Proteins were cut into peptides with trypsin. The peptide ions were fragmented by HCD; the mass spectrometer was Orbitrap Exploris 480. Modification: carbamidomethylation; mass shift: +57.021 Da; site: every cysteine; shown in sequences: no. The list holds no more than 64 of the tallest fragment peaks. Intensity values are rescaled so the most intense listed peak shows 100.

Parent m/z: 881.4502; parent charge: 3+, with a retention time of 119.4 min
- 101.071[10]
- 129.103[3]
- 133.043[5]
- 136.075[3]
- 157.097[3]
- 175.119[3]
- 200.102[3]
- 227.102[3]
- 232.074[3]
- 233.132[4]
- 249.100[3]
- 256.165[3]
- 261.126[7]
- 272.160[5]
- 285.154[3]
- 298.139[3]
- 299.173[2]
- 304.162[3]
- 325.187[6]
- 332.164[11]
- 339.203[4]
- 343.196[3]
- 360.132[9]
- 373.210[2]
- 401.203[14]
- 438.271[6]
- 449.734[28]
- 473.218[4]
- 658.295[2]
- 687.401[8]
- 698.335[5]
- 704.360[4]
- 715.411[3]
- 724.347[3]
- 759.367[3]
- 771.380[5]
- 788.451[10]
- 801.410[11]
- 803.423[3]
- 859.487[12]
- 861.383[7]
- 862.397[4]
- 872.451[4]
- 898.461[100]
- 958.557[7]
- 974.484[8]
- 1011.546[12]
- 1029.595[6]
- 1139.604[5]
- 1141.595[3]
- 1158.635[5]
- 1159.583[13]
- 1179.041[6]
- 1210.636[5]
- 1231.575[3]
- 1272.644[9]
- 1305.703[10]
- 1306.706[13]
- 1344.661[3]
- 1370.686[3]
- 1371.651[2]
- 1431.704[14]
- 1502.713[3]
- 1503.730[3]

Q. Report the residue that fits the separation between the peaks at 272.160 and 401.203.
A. Spacing 129.043 -> glutamate (E), residue mass 129.043.

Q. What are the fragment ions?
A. 101.071: Q immonium, 133.043: C(cam) immonium, 136.075: Y immonium, 175.119: y1, 200.102: int(AQ), 227.102: int(EP), 232.074: int(CA), 272.160: b3, 298.139: int(PEA), 299.173: int(LGQ), 304.162: y2, 339.203: int(QLP), 360.132: int(CAQ), 373.210: a4, 401.203: b4, 449.734: y8^2, 473.218: int(QICA), 698.335: b7, 704.360: y6, 801.410: y7, 898.461: y8, 974.484: b9, 1011.546: y9, 1139.604: y10, 1210.636: y11, 1272.644: b12, 1370.686: y12

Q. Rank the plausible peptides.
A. TGIEPEAYLGQICAQLPPSALEER (prob. 90%)
Likely interfering peptide: GVVSIFEAVATPTAALSK, charge 2, m/z 880.99; its peaks: 157.097: b2, 256.165: b3, 343.196: b4, 687.401: y7, 788.451: y8, 803.423: b8, 859.487: y9, 958.557: y10, 1029.595: y11, 1158.635: y12, 1305.703: y13